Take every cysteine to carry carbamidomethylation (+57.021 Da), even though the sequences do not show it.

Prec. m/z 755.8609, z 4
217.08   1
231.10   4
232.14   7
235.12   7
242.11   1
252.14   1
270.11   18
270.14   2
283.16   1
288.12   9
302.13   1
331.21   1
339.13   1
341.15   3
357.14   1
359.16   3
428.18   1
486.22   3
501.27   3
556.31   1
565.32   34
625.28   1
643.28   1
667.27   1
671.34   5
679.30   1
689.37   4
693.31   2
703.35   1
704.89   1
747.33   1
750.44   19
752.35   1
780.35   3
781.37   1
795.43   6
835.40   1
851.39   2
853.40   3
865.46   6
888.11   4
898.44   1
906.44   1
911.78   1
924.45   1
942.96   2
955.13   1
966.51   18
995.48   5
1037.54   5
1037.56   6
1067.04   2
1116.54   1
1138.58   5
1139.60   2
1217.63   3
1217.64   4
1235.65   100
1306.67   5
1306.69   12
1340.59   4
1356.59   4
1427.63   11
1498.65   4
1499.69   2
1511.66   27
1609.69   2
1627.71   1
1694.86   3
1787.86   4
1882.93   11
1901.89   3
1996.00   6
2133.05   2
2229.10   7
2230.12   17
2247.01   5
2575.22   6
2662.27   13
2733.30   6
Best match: GTEASSEEPHISTSTEAAPTATDGKPHVGR (99%)
Molecular formula: C124H198N38O50
Matched intensity: 70%
Bond coverage: 20 of 29
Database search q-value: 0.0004
Source protein: Tctex-1 family protein (BJF96_g7085, A0A2J8BXW4)
Species: Verticillium dahliae
Precursor neutral mass: 3019.414 Da
Residues the ladder does not order: G1-E3, S6-E8, S14-E16, G24-K25, P26-H27, G29-R30
Ion assignments:
  232.14 y2
  331.21 y3
  565.32 y5
  283.16 y5^2+
  750.44 y7
  865.46 y8
  966.51 y9
  1037.54 y10
  1138.58 y11
  1235.65 y12
  1306.69 y13
  689.37 y14^2+
  1694.86 y17
  898.44 y18^2+
  1882.93 y19
  1996.00 y20
  2133.05 y21
  1067.04 y21^2+
  2230.12 y22
  2575.22 y25
  2662.27 y26
  888.11 y26^3+
  2733.30 y27
  911.78 y27^3+
  288.12 b3
  359.16 b4
  1217.64 y12-18
  270.11 b3-18
  341.15 b4-18
  428.18 b5-18
  217.08 int SE
  231.10 int TE
  235.12 int PH
  302.13 int TEA
  486.22 int PTATD

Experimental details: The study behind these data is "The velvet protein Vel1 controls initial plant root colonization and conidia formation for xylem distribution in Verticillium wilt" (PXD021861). Origin (species): Verticillium dahliae JR2. The proteins were cleaved with trypsin. Spectra from Q Exactive HF. Where isotope peaks gave a fragment's charge, it was converted to its singly charged m/z.